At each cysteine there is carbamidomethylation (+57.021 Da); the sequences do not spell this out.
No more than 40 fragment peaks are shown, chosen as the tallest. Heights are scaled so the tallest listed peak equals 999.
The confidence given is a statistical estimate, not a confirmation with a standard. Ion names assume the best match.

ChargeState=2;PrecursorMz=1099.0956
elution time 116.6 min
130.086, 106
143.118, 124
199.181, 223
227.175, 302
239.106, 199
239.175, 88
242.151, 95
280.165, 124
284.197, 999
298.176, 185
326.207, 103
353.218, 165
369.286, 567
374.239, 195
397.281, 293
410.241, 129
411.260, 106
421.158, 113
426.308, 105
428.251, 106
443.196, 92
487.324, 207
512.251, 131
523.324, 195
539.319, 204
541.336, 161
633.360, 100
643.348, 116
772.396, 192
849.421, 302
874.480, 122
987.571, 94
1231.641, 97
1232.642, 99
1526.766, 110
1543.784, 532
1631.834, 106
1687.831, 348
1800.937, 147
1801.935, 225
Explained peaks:
y3 374.239
y4 487.324
y7 874.480
y8 987.571
y10 1231.641
y13 1543.784
y13++ 772.396
y15 1687.831
y16 1800.937
b2 227.175
b3 284.197
b4 397.281
y1-NH3 130.086
y13-NH3 1526.766
a2 199.181
a4 369.286
y10 M+1 1232.642
y16 M+1 1801.935
Leading candidate: ILGILGSPSQEDLNCIINLK - very high
Mods: only the fixed ones
Elemental formula: C96H165N25O31S
Theoretical neutral mass: 2196.1824 Da
Intensity explained: 61%
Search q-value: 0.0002
Species: Homo sapiens
Observed mass: 2196.177 Da
Cleavage: one end was not made by the enzyme
Order not shown by the fragments: G6-S7, P8-Q10, E11-D12, N14-I16, N18-K20

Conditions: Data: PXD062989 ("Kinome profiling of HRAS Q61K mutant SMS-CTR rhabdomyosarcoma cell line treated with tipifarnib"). The sample originates from Homo sapiens. Experimental condition: strain: SMS-CTR; material: rhabdomyosarcoma cell line; genotype: HRAS Q61K mutant; extract: multiplexed kinase inhibitor bead enrichment. enzyme=trypsin. Spectra from Q Exactive HF, fragmentation method HCD.